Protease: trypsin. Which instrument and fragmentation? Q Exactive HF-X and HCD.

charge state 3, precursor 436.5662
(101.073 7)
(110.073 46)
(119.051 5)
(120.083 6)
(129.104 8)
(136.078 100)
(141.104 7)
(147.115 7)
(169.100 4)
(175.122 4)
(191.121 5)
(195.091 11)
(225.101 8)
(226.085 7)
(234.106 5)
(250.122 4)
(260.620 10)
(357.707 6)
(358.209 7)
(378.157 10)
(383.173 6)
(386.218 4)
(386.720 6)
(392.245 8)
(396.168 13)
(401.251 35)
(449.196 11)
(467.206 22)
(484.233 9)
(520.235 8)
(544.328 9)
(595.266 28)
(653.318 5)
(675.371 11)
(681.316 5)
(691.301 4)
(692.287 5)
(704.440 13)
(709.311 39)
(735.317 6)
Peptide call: HSSAHLMANALR [very high, 99%]
Modifications: none; Molecular formula: C54H90N20O16S; Calculated monoisotopic mass: 1306.6564 Da; Precursor mass error: +15.5 ppm; Cleavages seen: 6 of 11; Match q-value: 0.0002; Stretches of unproven order: H1-S2, S3-A4, A8-L11
What each peak is: 110.073 is Imm-H, 675.371 is y6, 260.620 is b5^2, 544.328 is y5, 225.101 is b2, 520.235 is b5, 383.173 is b4, 386.218 is y7-NH3^2, 175.122 is y1